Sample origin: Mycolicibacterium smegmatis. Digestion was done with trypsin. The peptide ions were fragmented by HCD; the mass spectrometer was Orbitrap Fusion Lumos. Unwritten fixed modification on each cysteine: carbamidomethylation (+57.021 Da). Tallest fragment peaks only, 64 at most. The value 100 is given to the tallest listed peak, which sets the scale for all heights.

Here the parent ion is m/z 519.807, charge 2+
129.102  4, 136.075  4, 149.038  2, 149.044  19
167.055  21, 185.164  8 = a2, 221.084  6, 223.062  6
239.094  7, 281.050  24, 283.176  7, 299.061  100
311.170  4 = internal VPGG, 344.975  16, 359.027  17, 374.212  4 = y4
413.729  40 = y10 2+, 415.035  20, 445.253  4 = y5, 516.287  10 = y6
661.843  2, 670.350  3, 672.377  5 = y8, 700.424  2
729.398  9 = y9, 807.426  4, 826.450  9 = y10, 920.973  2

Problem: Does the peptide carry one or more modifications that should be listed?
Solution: The answer is no.

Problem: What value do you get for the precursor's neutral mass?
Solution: Computed: 1037.599 Da. Method: (m/z − 1.00728) × 2.

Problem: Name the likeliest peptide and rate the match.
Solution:
#1 LVPGGVAAAAGR [0.99]

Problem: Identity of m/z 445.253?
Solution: Peak m/z 445.253 -> y5: the last 5 residues (AAAGR), charge 1+.